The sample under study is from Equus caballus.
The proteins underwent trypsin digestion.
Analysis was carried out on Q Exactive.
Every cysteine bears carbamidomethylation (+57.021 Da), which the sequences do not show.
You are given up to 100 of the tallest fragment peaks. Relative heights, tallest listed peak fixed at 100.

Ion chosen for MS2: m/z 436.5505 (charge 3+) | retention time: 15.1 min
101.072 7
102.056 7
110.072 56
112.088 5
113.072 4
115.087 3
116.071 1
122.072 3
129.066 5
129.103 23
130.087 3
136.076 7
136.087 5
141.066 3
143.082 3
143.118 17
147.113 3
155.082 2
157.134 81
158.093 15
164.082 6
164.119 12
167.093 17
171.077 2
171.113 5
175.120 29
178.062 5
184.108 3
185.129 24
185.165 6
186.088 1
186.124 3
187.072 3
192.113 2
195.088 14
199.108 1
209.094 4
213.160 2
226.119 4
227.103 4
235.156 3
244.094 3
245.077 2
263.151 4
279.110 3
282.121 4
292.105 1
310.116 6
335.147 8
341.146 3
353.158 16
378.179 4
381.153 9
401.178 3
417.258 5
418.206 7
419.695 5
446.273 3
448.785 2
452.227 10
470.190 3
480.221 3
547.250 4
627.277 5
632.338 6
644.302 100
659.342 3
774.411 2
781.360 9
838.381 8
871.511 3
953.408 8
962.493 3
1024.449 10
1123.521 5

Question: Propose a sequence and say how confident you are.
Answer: ALVADGHPENER 0.99

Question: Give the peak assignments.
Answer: 644.302 [y5] | 157.134 [a2] | 110.072 [H immonium] | 175.120 [y1] | 185.129 [b2] | 143.118 [int VA-CO] | 167.093 [int GH-CO] | 158.093 [y1-NH3] | 195.088 [int GH] | 1024.449 [y9] | 381.153 [int ADGH] | 781.360 [y6] | 838.381 [y7] | 953.408 [y8] | 102.056 [E immonium] | 418.206 [y3] | 185.165 [int LV-CO] | 310.116 [int DGH] | 627.277 [y5-NH3] | 112.088 [R-NH3 immonium] | 1123.521 [y10] | 171.113 [int VA] | 419.695 [y7++] | 227.103 [int PE] | 209.094 [int PE-H2O] | 547.250 [y4] | 470.190 [int PENE] | 341.146 [int PEN] | 401.178 [y3-NH3] | 187.072 [int AD] | 244.094 [int EN] | 213.160 [int LV] | 199.108 [int PE-CO]

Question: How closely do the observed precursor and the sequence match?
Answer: Theoretical m/z 436.5495; mass error +2.4 ppm.

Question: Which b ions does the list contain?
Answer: b2.

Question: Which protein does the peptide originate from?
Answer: Spectrin beta chain (SPTBN1, F6UM00), residues 1644 to 1655.

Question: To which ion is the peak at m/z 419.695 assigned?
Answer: The peak at m/z 419.695 is the ion y7++, which here means the last 7 residues (GHPENER), charge 2+.